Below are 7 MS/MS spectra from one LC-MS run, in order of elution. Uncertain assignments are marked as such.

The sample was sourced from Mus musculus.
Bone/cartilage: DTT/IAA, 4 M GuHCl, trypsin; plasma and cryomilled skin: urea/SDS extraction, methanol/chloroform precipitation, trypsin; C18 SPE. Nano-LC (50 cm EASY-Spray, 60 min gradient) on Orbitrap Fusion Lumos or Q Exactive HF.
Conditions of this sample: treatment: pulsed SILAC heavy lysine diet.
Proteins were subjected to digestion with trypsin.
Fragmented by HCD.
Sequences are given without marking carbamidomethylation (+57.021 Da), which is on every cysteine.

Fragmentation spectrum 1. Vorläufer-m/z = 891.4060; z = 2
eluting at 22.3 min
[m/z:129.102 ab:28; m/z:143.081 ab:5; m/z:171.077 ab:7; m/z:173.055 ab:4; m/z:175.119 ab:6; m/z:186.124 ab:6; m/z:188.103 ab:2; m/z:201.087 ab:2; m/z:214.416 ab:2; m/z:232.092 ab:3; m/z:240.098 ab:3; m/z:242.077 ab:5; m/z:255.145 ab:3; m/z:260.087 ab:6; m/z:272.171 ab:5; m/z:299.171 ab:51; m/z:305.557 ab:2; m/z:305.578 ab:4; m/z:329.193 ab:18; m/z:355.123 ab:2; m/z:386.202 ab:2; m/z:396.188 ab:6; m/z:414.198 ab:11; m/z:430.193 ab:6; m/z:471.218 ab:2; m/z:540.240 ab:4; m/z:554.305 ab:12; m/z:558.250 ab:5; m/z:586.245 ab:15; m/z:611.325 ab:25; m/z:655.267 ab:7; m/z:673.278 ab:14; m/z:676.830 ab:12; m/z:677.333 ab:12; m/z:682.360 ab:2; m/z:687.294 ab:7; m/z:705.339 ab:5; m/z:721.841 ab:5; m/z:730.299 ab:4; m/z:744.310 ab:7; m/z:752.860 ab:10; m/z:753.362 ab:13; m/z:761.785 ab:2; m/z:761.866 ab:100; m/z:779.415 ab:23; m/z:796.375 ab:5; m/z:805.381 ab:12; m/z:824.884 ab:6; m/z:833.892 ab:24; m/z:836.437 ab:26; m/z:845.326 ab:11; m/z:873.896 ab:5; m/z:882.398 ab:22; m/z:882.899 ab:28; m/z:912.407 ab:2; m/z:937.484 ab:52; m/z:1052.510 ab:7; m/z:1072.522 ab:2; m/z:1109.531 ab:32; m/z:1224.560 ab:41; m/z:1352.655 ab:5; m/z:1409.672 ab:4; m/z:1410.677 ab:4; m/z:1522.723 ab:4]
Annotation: 175.119 y1, 272.171 y2, 329.193 y3, 554.305 y5, 611.325 y6, 682.360 y7, 779.415 y8, 836.437 y9, 937.484 y10, 1052.510 y11, 1109.531 y12, 1224.560 y13, 1352.655 y14, 676.830 y14²⁺, 1409.672 y15, 705.339 y15²⁺, 1522.723 y16, 761.866 y16²⁺, 805.381 y17²⁺, 833.892 y18²⁺, 173.055 b2, 260.087 b3, 558.250 b6, 673.278 b7, 730.299 b8, 845.326 b9, 586.245 b13²⁺, 255.145 y2-NH3, 752.860 y16-H2O²⁺, 796.375 y17-H2O²⁺, 824.884 y18-H2O²⁺, 242.077 b3-H2O, 355.123 b4-H2O, 540.240 b6-H2O, 655.267 b7-H2O, 232.092 a3, 882.398 precursor-H2O²⁺, 882.899 precursor-NH3²⁺, 143.081 P(+15.99)G-CO internal, 171.077 P(+15.99)G internal, 186.124 GK internal, 201.087 SP(+15.99) internal, 299.171 P(+15.99)GK internal, 386.202 SP(+15.99)GK internal, 414.198 P(+15.99)GKD internal, 471.218 P(+15.99)GKDG internal, 677.333 y14²⁺ isotope, 753.362 y16-H2O²⁺ isotope, 1410.677 y15 isotope
Interpretation: DGSP(+15.99)GKDGDTGPAGPQGPR
ID confidence: strong
PTMs: oxidation on P4; Calculated mass: 1780.7976 Da; Error: -0.1 ppm; Share of listed intensity explained: 89%; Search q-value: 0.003; Neutral mass: 1780.797 Da

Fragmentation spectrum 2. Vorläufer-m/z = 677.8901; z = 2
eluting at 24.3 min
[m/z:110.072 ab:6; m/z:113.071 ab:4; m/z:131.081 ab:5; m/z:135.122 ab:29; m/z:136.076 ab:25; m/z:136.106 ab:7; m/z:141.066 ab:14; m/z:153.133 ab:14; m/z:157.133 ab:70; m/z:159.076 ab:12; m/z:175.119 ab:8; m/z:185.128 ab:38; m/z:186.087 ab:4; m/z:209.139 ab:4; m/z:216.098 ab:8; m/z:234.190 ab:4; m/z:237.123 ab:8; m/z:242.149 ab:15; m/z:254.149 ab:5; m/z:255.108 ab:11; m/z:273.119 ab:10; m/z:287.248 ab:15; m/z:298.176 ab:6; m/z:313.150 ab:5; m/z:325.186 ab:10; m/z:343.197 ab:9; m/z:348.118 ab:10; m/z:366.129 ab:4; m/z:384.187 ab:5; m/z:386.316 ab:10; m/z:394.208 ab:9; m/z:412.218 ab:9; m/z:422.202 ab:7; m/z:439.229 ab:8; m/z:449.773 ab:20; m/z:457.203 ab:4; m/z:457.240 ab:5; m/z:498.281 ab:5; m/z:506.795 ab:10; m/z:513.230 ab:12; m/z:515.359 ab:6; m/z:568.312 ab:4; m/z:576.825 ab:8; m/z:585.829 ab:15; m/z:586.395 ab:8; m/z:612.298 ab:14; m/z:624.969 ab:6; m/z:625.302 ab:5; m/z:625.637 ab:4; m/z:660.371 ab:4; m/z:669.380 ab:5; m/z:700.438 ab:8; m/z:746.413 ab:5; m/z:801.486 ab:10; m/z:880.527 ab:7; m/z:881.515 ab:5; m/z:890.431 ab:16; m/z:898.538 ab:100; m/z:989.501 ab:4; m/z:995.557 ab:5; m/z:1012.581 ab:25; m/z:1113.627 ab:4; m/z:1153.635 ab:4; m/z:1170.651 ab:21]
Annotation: 153.133 y1, 287.248 y2, 386.316 y3, 515.359 y4, 586.395 y5, 700.438 y6, 801.486 y7, 898.538 y8, 449.773 y8²⁺, 1012.581 y9, 506.795 y9²⁺, 1113.627 y10, 1170.651 y11, 585.829 y11²⁺, 185.128 b2, 242.149 b3, 343.197 b4, 457.240 b5, 135.122 y1-H2O, 136.106 y1-NH3, 880.527 y8-H2O, 881.515 y8-NH3, 995.557 y9-NH3, 498.281 y9-NH3²⁺, 576.825 y11-H2O²⁺, 325.186 b4-H2O, 439.229 b5-H2O, 157.133 a2, 669.380 precursor-NH3²⁺, 131.081 GT-CO internal, 141.066 GT-H2O internal, 159.076 GT internal, 186.087 NA internal, 216.098 TN internal, 234.190 VK(+6.02) internal, 255.108 GTN-H2O internal, 273.119 GTN internal, 313.150 TNP internal, 384.187 PTNA internal, 513.230 PTNAE internal, 612.298 PTNAEV internal
Interpretation: ALGTNPTNAEVK(+6.02)K(+6.02)
ID confidence: very strong
PTMs: a heavy SILAC label on K12 and a heavy SILAC label on K13; Calculated mass: 1353.7655 Da; Error: +0.1 ppm; Share of listed intensity explained: 78%; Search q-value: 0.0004; Neutral mass: 1353.766 Da

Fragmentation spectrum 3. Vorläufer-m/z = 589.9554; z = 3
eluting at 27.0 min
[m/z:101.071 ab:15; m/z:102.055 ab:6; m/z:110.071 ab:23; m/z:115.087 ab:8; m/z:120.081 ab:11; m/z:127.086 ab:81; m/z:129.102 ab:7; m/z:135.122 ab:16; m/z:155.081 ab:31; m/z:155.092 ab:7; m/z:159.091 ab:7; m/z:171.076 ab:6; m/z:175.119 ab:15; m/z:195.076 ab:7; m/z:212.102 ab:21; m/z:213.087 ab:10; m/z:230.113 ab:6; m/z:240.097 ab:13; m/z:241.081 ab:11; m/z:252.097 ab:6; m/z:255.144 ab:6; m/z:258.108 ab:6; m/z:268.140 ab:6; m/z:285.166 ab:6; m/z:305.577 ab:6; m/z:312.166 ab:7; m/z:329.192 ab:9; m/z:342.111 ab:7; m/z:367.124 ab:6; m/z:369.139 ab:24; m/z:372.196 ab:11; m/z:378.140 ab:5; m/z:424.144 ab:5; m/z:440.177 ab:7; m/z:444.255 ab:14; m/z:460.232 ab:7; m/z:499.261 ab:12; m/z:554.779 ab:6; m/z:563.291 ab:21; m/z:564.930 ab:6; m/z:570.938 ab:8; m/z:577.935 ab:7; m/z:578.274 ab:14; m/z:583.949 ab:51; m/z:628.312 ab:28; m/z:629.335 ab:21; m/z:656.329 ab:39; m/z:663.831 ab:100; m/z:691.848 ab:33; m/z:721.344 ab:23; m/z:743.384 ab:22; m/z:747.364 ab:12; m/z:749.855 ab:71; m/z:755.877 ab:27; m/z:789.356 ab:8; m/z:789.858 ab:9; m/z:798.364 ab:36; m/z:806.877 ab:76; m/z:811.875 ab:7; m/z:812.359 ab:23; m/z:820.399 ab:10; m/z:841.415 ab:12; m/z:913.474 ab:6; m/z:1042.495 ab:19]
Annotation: 175.119 y1, 444.255 y4, 629.335 y6, 841.415 y8, 499.261 y9²⁺, 563.291 y10²⁺, 656.329 y11²⁺, 691.848 y12²⁺, 755.877 y13²⁺, 820.399 y14²⁺, 258.108 b2, 329.192 y3-H2O, 554.779 y10-NH3²⁺, 747.364 y13-NH3²⁺, 240.097 b2-H2O, 241.081 b2-NH3, 369.139 b3-NH3, 440.177 b4-NH3, 101.071 a1, 230.113 a2, 583.949 precursor-H2O³⁺, 102.055 E immonium, 159.091 W immonium
Interpretation: QEQAWQRPDGQPATR
ID confidence: very strong
PTMs: none; Calculated mass: 1766.8448 Da; Error: -0.3 ppm; Share of listed intensity explained: 33%; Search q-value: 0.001; Neutral mass: 1766.844 Da

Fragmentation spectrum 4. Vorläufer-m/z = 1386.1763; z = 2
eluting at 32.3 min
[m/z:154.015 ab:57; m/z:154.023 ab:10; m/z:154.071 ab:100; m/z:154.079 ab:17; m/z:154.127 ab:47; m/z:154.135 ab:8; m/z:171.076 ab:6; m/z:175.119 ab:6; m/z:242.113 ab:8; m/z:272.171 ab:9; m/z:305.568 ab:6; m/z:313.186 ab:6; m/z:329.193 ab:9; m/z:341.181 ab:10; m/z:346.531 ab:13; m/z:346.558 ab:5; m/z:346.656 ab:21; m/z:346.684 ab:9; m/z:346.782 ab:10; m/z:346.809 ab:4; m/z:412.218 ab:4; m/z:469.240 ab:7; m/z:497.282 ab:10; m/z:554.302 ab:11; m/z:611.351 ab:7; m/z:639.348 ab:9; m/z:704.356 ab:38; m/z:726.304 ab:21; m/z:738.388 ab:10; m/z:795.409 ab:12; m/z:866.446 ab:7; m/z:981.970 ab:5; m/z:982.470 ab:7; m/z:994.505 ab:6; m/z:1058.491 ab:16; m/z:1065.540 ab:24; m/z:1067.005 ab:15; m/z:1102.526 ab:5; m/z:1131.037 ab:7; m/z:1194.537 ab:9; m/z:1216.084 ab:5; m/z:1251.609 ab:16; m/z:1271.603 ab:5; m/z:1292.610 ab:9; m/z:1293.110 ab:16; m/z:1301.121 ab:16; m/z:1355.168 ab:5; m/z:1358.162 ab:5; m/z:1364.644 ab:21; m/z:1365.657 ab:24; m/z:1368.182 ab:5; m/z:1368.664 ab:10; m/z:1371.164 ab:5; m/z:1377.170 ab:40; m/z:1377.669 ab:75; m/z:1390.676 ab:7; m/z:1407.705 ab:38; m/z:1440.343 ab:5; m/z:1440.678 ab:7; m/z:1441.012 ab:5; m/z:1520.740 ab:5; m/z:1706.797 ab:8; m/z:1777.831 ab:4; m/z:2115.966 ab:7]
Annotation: 175.119 y1, 272.171 y2, 329.193 y3, 497.282 y5, 554.302 y6, 738.388 y8, 795.409 y9, 866.446 y10, 994.505 y12, 1065.540 y13, 1251.609 y15, 1407.705 y16, 704.356 y16²⁺, 981.970 y23²⁺, 1067.005 y25²⁺, 1102.526 y26²⁺, 1131.037 y27²⁺, 1216.084 y29²⁺, 1301.121 y31²⁺, 341.181 b4, 412.218 b5, 639.348 b8, 1364.644 b17, 1520.740 b18, 1706.797 b20, 1777.831 b21, 1390.676 y16-NH3, 2115.966 y25-NH3, 1058.491 y25-NH3²⁺, 1292.610 y31-NH3²⁺, 313.186 a4, 611.351 a8, 1377.170 precursor-H2O²⁺, 1377.669 precursor-NH3²⁺, 171.076 P(+15.99)G internal, 242.113 P(+15.99)GA internal, 469.240 P(+15.99)GAVGA internal, 982.470 y23²⁺ isotope, 1293.110 y31-NH3²⁺ isotope, 1365.657 b17 isotope
Interpretation: GIP(+15.99)GAVGAP(+15.99)GPAGASGDRGEAGAAGPSGPAGPR
ID confidence: moderate
Neutral mass: 2770.338 Da

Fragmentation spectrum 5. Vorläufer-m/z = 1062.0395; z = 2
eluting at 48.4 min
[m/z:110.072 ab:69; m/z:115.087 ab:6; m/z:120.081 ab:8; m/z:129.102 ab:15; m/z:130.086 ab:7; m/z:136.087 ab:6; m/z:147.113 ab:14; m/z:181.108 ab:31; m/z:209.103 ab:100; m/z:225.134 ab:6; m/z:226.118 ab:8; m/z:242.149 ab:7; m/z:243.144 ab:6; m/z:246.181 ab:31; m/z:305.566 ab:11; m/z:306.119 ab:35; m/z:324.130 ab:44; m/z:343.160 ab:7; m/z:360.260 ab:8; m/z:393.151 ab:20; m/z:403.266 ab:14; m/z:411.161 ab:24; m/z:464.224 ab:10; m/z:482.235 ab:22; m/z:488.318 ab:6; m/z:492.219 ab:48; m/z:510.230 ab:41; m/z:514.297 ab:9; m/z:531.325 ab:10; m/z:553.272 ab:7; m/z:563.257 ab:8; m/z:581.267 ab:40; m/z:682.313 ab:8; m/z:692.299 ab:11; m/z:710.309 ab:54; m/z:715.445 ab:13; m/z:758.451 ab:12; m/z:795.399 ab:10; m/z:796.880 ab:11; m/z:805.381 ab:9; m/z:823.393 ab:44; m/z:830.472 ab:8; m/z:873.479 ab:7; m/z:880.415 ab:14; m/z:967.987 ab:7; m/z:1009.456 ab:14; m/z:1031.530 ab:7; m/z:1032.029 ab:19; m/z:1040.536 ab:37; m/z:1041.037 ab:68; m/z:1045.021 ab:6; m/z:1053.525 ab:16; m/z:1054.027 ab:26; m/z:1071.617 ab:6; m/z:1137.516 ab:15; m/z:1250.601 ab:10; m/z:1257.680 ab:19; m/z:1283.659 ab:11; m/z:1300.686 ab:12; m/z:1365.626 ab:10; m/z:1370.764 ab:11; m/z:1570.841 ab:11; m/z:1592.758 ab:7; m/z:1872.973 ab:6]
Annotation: 147.113 y1, 246.181 y2, 403.266 y3, 531.325 y4, 758.451 y6, 873.479 y7, 1300.686 y11, 209.103 b2, 324.130 b3, 411.161 b4, 510.230 b5, 581.267 b6, 710.309 b7, 823.393 b8, 880.415 b9, 1009.456 b10, 1137.516 b11, 1250.601 b12, 1365.626 b13, 1592.758 b15, 796.880 b15²⁺, 129.102 y1-H2O, 130.086 y1-NH3, 514.297 y4-NH3, 1283.659 y11-NH3, 306.119 b3-H2O, 393.151 b4-H2O, 492.219 b5-H2O, 563.257 b6-H2O, 692.299 b7-H2O, 805.381 b8-H2O, 181.108 a2, 482.235 a5, 553.272 a6, 682.313 a7, 795.399 a8, 1053.525 precursor-NH3²⁺, 242.149 QI internal, 343.160 IDN internal, 110.072 H immonium, 1054.027 precursor-NH3²⁺ isotope
Interpretation: HADSVAELGEQIDNLQR(+0.98)VK
ID confidence: strong
PTMs: citrullination on R17; Calculated mass: 2122.0655 Da; Error: -0.5 ppm; Share of listed intensity explained: 76%; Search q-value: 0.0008; Neutral mass: 2122.064 Da

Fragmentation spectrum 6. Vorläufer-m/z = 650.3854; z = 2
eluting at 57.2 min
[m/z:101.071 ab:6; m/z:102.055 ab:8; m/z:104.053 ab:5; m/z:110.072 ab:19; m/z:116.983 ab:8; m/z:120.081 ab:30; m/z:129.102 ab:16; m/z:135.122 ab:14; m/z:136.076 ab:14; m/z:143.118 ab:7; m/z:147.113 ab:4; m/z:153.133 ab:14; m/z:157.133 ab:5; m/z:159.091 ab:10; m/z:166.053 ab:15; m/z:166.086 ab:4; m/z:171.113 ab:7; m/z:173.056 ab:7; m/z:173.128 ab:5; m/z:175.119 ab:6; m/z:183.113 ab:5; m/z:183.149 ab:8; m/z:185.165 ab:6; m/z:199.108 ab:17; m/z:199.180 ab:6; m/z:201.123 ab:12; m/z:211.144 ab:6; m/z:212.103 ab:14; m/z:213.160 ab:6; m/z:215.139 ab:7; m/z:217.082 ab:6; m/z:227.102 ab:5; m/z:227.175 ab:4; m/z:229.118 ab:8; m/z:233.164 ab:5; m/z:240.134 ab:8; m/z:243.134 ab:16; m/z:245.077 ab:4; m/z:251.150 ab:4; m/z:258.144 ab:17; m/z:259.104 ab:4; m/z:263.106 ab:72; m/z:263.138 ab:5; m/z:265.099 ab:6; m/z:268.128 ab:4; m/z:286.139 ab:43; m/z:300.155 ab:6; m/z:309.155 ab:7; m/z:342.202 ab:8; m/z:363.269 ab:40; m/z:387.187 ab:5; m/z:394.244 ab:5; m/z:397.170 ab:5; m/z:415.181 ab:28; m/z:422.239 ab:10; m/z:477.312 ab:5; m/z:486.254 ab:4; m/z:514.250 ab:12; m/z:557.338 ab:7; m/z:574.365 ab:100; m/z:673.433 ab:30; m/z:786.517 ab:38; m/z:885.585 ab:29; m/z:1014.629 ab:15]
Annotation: 153.133 y1, 363.269 y3, 477.312 y4, 574.365 y5, 673.433 y6, 786.517 y7, 885.585 y8, 1014.629 y9, 173.056 b2, 286.139 b3, 415.181 b4, 514.250 b5, 135.122 y1-H2O, 557.338 y5-NH3, 268.128 b3-H2O, 397.170 b4-H2O, 258.144 a3, 387.187 a4, 486.254 a5, 143.118 GL-CO internal, 171.113 GL internal, 183.149 PI-CO internal, 185.165 VI-CO internal, 201.123 EV-CO internal, 211.144 PI internal, 212.103 PN internal, 213.160 VI internal, 215.139 LE-CO internal, 229.118 EV internal, 243.134 LE internal, 300.155 GLE internal, 309.155 PNP internal, 342.202 LEV internal, 422.239 PNPI internal, 102.055 E immonium
Interpretation: DGLEVIVPNPIK(+6.02)
ID confidence: very strong
PTMs: a heavy SILAC label on K12; Calculated mass: 1298.7541 Da; Error: +1.6 ppm; Share of listed intensity explained: 65%; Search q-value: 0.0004; Neutral mass: 1298.756 Da

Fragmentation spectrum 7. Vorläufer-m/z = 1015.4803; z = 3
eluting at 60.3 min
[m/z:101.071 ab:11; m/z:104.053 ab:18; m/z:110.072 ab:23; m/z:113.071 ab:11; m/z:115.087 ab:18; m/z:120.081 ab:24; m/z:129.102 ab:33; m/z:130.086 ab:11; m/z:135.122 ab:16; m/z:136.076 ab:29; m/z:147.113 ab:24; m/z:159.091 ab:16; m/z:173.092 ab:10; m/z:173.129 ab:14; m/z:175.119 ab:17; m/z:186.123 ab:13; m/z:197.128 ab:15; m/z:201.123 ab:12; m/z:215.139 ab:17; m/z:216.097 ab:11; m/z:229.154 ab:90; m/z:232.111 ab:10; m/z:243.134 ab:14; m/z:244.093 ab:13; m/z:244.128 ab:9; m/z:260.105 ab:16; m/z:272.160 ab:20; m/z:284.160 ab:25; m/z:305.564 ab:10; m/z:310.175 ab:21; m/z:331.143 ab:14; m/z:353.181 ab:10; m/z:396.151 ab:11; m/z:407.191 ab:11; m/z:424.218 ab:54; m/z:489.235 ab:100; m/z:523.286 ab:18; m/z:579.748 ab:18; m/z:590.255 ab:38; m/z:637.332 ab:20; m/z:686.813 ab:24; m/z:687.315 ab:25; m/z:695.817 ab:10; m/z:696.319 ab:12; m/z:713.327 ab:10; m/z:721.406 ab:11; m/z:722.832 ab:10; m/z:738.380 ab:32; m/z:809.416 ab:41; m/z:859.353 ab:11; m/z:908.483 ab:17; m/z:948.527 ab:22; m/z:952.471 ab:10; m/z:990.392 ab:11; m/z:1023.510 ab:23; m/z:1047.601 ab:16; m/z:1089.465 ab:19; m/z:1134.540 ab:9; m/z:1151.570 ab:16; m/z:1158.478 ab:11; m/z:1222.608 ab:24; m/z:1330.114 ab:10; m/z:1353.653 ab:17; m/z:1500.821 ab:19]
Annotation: 147.113 y1, 310.175 y2, 424.218 y3, 523.286 y4, 637.332 y5, 738.380 y6, 809.416 y7, 908.483 y8, 1023.510 y9, 1151.570 y10, 1222.608 y11, 1353.653 y12, 590.255 b5, 687.315 b6, 859.353 b8, 990.392 b9, 1089.465 b10, 695.817 b13²⁺, 129.102 y1-H2O, 130.086 y1-NH3, 407.191 y3-NH3, 1134.540 y10-NH3, 1158.478 b11-H2O, 579.748 b11-H2O²⁺, 686.813 b13-H2O²⁺, 173.092 TA internal, 173.129 SI-CO internal, 197.128 IT-H2O internal, 201.123 SI internal, 215.139 IT internal, 216.097 TN internal, 244.093 QD internal, 244.128 TAA internal, 272.160 VAT internal, 331.143 MAQ internal, 101.071 Q immonium, 104.053 M immonium, 110.072 H immonium, 136.076 Y immonium, 696.319 b13²⁺ isotope
Interpretation: TSYHTPGDMVSITAARMAQDVATNVNYK at M+3
ID confidence: strong
PTMs: none; Calculated mass: 3040.4383 Da; Share of listed intensity explained: 60%; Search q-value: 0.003; Neutral mass: 3043.419 Da (M+3 peak)